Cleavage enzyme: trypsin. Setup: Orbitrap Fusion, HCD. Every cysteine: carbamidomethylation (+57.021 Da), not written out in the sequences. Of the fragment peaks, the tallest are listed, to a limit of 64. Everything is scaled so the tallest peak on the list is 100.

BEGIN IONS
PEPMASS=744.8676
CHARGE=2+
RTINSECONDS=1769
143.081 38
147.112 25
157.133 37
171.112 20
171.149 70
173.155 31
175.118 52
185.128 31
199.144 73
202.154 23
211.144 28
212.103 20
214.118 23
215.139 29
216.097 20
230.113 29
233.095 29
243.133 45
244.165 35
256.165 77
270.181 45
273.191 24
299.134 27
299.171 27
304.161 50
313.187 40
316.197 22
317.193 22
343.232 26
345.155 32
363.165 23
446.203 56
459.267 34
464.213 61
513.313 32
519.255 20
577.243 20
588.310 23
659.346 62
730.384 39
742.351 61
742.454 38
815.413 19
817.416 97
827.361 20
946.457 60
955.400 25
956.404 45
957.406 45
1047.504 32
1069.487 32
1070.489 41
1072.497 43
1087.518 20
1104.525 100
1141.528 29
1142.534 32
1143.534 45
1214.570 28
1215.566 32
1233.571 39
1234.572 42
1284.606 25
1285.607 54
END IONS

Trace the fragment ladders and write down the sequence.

Charge 2+ and m/z 744.8676 put the neutral mass of the precursor at 1487.721 Da.

For the y series, read from the C-terminus and start from water plus a proton (19.018):
y1 175.118: +156.100 = R
y3 317.193: +142.075 = tentatively A + A
y5 459.267: +142.074 = tentatively A + A
y6 588.310: +129.043 = E
y7 659.346: +71.036 = A
y8 730.384: +71.038 = A
y9 817.416: +87.032 = S
y10 946.457: +129.041 = E
y11 1047.504: +101.047 = T
y12 1104.525: +57.021 = G
y13 1233.571: +129.046 = E
MH+ - last y ion: 255.16 = possibly R + V

b series read N-terminus first; origin at a proton (1.007):
b2 143.081: +142.074 = tentatively A + A
b3 256.165: +113.084 = L/I

Reading, N- to C-terminus: [142.074 Da]LEGTESAAE[142.074 Da][142.075 Da]R (unresolved stretches are given as masses). L stands for leucine or isoleucine, which have the same mass.

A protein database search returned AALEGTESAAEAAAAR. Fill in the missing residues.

The gap of 142.074 is AA, calculated 142.074.
The gap of 142.074 is AA, calculated 142.074.
The gap of 142.075 is AA, calculated 142.074.
Peptide mass: 1487.722 Da (calculated).

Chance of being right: 99%
Ion assignments: 143.081 b2+ | 175.118 y1+ | 212.103 internal SAA-H2O | 214.118 internal AAA | 230.113 internal SAA | 256.165 b3+ | 317.193 y3+ | 459.267 y5+ | 588.310 y6+ | 659.346 y7+ | 730.384 y8+ | 817.416 y9+ | 946.457 y10+ | 1047.504 y11+ | 1104.525 y12+ | 1215.566 y13-H2O+ | 1233.571 y13+ | 1234.572 y13+ isotope